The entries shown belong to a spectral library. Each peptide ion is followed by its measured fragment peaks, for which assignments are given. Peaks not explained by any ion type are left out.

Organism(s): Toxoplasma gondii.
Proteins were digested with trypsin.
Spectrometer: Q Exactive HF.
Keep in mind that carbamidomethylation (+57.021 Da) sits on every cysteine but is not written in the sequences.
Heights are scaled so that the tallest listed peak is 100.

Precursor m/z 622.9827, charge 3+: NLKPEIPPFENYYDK
mass = 129.102 rel = 40 ion = y1-H2O
mass = 130.086 rel = 11 ion = y1-NH3
mass = 136.076 rel = 21 ion = Imm-Y
mass = 147.113 rel = 20 ion = y1
mass = 200.139 rel = 21 ion = a2
mass = 227.103 rel = 31 ion = int(PE)
mass = 228.134 rel = 11 ion = b2
mass = 262.140 rel = 20 ion = y2
mass = 340.184 rel = 43 ion = int(PEI)
mass = 356.230 rel = 13 ion = b3
mass = 425.204 rel = 19 ion = y3
mass = 453.282 rel = 14 ion = b4
mass = 468.281 rel = 26 ion = int(LKPE)
mass = 538.237 rel = 33 ion = y8²⁺
mass = 582.323 rel = 31 ion = b5
mass = 586.765 rel = 100 ion = y9²⁺
mass = 651.278 rel = 14 ion = int(PFENY)
mass = 677.397 rel = 22 ion = b6-H2O
mass = 695.407 rel = 97 ion = b6
mass = 702.311 rel = 20 ion = y5
mass = 831.347 rel = 21 ion = y6
mass = 978.416 rel = 29 ion = y7
mass = 1075.472 rel = 81 ion = y8
mass = 1172.512 rel = 19 ion = y9
Conf.: 99%

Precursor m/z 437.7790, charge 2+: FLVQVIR
mass = 72.081 rel = 16 ion = Imm-V
mass = 86.097 rel = 81 ion = Imm-L/I
mass = 120.081 rel = 100 ion = Imm-F
mass = 175.118 rel = 24 ion = y1
mass = 233.164 rel = 67 ion = a2
mass = 261.159 rel = 26 ion = b2
mass = 288.202 rel = 8 ion = y2
mass = 387.270 rel = 10 ion = y3
mass = 515.329 rel = 23 ion = y4
mass = 614.397 rel = 71 ion = y5
Conf.: 99%

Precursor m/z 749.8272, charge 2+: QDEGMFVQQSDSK
mass = 120.081 rel = 20 ion = Imm-F
mass = 147.112 rel = 22 ion = y1
mass = 187.071 rel = 30 ion = int(EG)
mass = 216.097 rel = 18 ion = a2
mass = 226.082 rel = 17 ion = b2-H2O
mass = 227.066 rel = 29 ion = b2-NH3
mass = 234.145 rel = 39 ion = y2
mass = 244.093 rel = 25 ion = b2
mass = 356.107 rel = 26 ion = b3-NH3
mass = 413.129 rel = 100 ion = b4-NH3
mass = 436.202 rel = 52 ion = y4
mass = 544.173 rel = 43 ion = b5-NH3
mass = 546.252 rel = 18 ion = y5-H2O
mass = 547.237 rel = 15 ion = y5-NH3
mass = 564.257 rel = 38 ion = y5
mass = 674.313 rel = 29 ion = y6-H2O
mass = 675.294 rel = 50 ion = y6-NH3
mass = 690.254 rel = 16 ion = b6-H2O
mass = 691.242 rel = 17 ion = b6-NH3
mass = 692.324 rel = 61 ion = y6
mass = 740.819 rel = 54 ion = p-H2O²⁺
mass = 791.386 rel = 58 ion = y7
mass = 938.455 rel = 100 ion = y8
mass = 1069.487 rel = 16 ion = y9
mass = 1126.510 rel = 31 ion = y10
mass = 1255.562 rel = 27 ion = y11
Conf.: 99%

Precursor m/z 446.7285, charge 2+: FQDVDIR
mass = 72.081 rel = 10 ion = Imm-V
mass = 84.045 rel = 5 ion = Imm-Q-NH3
mass = 86.097 rel = 31 ion = Imm-L/I
mass = 120.081 rel = 100 ion = Imm-F
mass = 175.119 rel = 14 ion = y1
mass = 259.107 rel = 7 ion = b2-NH3
mass = 276.133 rel = 9 ion = b2
mass = 288.203 rel = 89 ion = y2
mass = 364.190 rel = 5 ion = y6-H2O²⁺
mass = 403.230 rel = 14 ion = y3
mass = 502.297 rel = 9 ion = y4
mass = 617.325 rel = 35 ion = y5
mass = 728.360 rel = 9 ion = y6-NH3
Conf.: 99%